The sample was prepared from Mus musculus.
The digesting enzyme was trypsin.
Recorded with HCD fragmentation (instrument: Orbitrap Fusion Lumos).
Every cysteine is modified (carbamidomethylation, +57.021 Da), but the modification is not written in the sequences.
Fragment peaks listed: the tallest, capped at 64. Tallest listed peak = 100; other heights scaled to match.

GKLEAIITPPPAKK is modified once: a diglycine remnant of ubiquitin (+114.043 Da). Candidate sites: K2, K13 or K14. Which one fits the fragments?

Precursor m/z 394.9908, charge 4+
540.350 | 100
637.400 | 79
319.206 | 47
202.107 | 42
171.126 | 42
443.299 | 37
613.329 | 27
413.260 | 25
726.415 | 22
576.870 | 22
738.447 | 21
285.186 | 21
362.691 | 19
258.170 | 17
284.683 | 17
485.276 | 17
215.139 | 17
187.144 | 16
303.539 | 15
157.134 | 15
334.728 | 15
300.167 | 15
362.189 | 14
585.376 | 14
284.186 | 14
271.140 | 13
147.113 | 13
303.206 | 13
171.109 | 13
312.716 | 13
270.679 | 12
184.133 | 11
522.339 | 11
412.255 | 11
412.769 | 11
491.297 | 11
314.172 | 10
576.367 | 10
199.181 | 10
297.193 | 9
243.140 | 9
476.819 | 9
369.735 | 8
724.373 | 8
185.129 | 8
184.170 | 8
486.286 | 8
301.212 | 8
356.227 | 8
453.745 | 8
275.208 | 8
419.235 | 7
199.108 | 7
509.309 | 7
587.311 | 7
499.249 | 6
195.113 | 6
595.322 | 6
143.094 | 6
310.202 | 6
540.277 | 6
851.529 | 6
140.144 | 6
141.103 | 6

K2 carries the modification: GK(gg)LEAIITPPPAKK. The signal assigned to y6 2+ at 319.206, y5 at 540.350 and y6 at 637.400 is compatible with K2 and not with K13. Take y6 2+ at 319.206, y5 at 540.350 and y6 at 637.400: this evidence fits K2 and not K14.

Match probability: 99%
Explained peaks:
147.113  y1
270.679  y5 2+
275.208  y2
297.193  internal-PAK
300.167  b2
314.172  internal-LEA
319.206  y6 2+
369.735  y7 2+
443.299  y4
491.297  internal-PPPAK
540.350  y5
595.322  b5-H2O
613.329  b5
637.400  y6
726.415  b6
738.447  y7
851.529  y8